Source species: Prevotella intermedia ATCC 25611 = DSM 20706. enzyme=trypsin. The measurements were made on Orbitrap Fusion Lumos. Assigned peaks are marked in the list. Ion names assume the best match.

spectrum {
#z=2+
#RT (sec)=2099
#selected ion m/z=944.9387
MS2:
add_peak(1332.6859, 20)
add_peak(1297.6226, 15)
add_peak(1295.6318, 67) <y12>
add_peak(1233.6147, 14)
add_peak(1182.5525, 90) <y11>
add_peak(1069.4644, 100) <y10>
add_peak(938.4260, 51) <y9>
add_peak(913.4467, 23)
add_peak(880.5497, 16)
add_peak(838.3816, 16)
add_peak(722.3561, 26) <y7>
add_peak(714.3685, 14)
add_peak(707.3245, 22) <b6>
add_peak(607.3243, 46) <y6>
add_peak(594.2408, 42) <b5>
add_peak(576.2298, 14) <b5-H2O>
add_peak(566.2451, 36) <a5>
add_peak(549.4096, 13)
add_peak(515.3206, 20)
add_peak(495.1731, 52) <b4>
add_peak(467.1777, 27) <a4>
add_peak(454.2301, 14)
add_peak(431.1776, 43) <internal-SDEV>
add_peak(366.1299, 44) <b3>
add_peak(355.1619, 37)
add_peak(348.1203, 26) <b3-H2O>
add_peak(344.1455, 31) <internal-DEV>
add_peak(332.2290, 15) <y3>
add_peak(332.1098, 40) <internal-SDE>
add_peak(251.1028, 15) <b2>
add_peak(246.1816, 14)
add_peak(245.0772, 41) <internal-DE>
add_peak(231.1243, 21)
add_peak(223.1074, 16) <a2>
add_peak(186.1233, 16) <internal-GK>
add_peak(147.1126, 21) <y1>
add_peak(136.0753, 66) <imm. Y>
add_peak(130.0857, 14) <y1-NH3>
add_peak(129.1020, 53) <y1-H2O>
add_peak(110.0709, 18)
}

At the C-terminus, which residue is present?
Lysine [K].

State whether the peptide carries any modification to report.
Nope.

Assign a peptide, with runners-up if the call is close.
YSDEVIIMTDDGSMGKK 99%

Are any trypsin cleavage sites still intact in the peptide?
The number of missed sites is 1: after K16.

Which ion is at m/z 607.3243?
Peak m/z 607.3243 -> y6: the last 6 residues (GSMGKK), charge 1+.